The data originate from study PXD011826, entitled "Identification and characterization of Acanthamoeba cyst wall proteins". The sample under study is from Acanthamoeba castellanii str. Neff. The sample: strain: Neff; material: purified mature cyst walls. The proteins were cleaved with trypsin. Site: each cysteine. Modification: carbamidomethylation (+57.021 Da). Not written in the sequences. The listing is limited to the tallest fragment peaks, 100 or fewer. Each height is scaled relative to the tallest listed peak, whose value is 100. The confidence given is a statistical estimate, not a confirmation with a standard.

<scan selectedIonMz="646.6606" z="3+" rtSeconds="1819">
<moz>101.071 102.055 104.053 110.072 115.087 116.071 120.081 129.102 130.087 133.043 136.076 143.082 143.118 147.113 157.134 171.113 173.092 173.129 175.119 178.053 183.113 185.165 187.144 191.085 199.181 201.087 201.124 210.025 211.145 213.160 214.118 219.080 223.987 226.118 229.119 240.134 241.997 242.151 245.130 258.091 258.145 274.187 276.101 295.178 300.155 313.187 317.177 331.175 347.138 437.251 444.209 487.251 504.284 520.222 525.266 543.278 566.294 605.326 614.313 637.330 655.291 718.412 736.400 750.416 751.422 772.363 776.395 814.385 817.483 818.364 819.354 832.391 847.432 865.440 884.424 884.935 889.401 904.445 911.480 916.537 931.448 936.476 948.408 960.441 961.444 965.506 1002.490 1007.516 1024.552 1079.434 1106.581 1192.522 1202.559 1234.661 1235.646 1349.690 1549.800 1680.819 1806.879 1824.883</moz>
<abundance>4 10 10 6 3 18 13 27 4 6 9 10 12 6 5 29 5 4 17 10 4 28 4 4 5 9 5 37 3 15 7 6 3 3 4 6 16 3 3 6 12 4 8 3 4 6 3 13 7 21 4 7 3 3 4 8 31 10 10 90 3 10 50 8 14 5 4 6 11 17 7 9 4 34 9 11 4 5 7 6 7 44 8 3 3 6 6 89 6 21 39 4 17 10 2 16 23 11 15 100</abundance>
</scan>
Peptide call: IGSMAEDKVAAEVAEYVR (0.99)
Chemical formula: C83H136N22O29S; Precursor error: +1.8 ppm; Intensity explained: 63%; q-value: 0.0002; From protein: Methyltransferase (ACA1_237870, L8GKC5); Species: Acanthamoeba castellanii; Observed mass: 1936.960 Da
Fragment assignments: 1824.883 y17 | 637.330 y5 | 1007.516 y9 | 736.400 y6 | 936.476 y8 | 1106.581 y10 | 865.440 y7 | 566.294 y4 | 171.113 b2 | 1549.800 y14 | 437.251 y3 | 175.119 y1 | 1202.559 b12 | 1349.690 y12 | 1806.879 y17-H2O | 258.145 b3 | 143.118 a2 | 1680.819 y15 | 143.082 AA internal | 102.055 imm. E | 104.053 imm. M | 201.087 AE internal | 136.076 imm. Y | 832.391 b8 | 884.424 y16 2+ | 276.101 GSM internal | 931.448 b9 | 347.138 GSMA internal | 240.134 b3-H2O | 1002.490 b10 | 219.080 SM internal | 814.385 b8-H2O | 258.091 GSM-H2O internal | 201.124 EV-CO internal | 173.092 AE-CO internal | 274.187 y2 | 191.085 SM-CO internal | 444.209 AEDK internal | 300.155 AEV internal | 847.432 y7-H2O | 229.119 EV internal | 115.087 AA-CO internal | 242.151 VAA internal